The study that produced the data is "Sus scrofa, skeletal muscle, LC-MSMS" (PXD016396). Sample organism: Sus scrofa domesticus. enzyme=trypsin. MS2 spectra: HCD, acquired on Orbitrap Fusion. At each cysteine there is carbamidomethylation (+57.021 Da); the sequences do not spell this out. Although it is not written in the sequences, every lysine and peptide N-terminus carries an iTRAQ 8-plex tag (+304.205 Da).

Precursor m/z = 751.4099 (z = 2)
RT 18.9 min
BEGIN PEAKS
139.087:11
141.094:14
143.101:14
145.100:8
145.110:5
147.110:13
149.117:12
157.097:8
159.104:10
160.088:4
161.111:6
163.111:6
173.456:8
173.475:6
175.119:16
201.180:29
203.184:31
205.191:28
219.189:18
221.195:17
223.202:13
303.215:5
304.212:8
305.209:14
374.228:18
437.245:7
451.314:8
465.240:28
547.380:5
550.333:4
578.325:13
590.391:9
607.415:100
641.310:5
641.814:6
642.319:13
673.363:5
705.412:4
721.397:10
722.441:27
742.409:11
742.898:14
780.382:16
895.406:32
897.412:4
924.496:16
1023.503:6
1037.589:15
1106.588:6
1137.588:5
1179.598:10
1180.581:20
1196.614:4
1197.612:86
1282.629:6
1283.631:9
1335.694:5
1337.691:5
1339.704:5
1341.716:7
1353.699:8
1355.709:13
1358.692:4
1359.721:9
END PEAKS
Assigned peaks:
175.119	y1
305.209	whole tag
437.245	a1
465.240	b1
550.333	a2
578.325	b2
590.391	y2-NH3
607.415	y2
705.412	y3-NH3
722.441	y3
742.409	precursor-H2O(2+)
742.898	precursor-NH3(2+)
780.382	b4
895.406	b5
924.496	y5
1037.589	y6
Putative peptide: CLSDDKR (probable)
Elemental formula: C48[13C]14H108N18[15N]2O20S
Intensity explained: 37%
Backbone bonds with an ion: 5 of 6
From protein: Cofilin-2 (CFL2, Q5G6V9)
Residues: 39-45
Measured neutral mass: 1500.805 Da
Stretches of unproven order: S3-D4